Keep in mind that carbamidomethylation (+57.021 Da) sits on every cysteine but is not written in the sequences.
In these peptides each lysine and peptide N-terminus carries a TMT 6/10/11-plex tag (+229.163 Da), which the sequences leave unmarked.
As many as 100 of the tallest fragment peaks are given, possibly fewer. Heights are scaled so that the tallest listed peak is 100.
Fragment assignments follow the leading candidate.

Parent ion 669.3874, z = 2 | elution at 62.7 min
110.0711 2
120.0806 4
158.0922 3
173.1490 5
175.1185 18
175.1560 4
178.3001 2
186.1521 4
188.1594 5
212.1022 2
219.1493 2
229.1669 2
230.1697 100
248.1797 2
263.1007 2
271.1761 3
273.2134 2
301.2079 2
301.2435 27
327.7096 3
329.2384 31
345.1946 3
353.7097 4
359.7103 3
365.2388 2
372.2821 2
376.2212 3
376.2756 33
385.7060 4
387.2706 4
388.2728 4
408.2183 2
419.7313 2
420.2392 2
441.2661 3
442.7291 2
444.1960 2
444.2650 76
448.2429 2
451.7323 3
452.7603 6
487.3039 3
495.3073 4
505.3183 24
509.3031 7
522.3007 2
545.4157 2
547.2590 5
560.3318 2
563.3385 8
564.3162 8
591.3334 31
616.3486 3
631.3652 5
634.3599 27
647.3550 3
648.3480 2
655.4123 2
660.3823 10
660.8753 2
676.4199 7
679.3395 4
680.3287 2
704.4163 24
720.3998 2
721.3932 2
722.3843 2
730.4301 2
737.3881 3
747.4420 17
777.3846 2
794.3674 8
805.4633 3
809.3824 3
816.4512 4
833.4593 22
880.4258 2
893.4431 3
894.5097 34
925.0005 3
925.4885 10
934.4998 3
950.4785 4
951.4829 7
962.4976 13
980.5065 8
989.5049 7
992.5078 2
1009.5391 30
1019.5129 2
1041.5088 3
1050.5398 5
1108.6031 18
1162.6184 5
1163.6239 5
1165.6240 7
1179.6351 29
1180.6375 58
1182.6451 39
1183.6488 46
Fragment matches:
y1	376.2756
y2	505.3183
y3	634.3599
y4	747.4420
y5	894.5097
y6	1009.5391
b1	329.2384
b2	444.2650
b3	591.3334
b4	704.4163
b5	833.4593
b6	962.4976
y2-H2O	487.3039
y3-H2O	616.3486
y6-NH3	992.5078
a1	301.2435
a3	563.3385
a4	676.4199
a5	805.4633
prec-H2O++	660.3823
prec-NH3++	660.8753
int DF	263.1007
imm F	120.0806
cleaved tag	230.1697
Best match: VDFIEEK
Confidence: secure, 99%
PTMs: only the fixed ones; Molecular formula: C56[13C]8H102N10[15N]2O18; Monoisotopic mass: 1336.7644 Da; Backbone bonds with an ion: 6 of 6; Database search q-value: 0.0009; Order not fixed by the main ion series: none

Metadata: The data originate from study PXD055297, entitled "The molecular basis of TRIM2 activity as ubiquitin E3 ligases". Species listed for the study: Homo sapiens and Mus musculus. The proteins underwent trypsin digestion. MS/MS fragmentation: HCD.